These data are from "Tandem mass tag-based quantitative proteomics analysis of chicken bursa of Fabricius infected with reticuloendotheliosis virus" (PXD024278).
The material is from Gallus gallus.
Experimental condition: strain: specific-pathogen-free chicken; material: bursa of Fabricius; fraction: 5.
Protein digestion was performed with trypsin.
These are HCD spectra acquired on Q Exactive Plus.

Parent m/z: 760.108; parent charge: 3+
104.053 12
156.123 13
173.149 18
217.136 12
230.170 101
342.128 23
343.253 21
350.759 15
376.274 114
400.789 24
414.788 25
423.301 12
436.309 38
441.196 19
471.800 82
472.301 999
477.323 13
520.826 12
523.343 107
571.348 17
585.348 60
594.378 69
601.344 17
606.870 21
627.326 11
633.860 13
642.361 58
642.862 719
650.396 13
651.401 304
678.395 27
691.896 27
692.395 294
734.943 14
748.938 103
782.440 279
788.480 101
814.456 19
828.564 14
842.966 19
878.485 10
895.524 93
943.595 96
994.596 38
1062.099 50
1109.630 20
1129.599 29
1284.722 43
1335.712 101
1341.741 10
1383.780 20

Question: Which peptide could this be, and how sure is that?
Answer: [+229.1629]-LK[+229.1629]GADPEDVIMGAFK[+229.1629] - 0.99

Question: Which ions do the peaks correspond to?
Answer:
b5++: 472.301
b8++: 642.862
y4+: 651.401
b9++: 692.395
y5+: 782.440
y1+: 376.274
y2+: 523.343
b10++: 748.938
y10+: 1335.712
whole tag: 230.170
b5+: 943.595
y6+: 895.524
y3+: 594.378
b7++: 585.348
b8+: 1284.722
y7+: 994.596
b4++: 414.788
internal DPE: 342.128
b1+: 343.253
b9+: 1383.780
b12++: 842.966
b11++: 814.456
internal PEDV: 441.196
internal K[+229.1629]GAD: 601.344
b2++: 350.759
b4+: 828.564
b8-H2O++: 633.860
b6++: 520.826
imm. M: 104.053
b13++: 878.485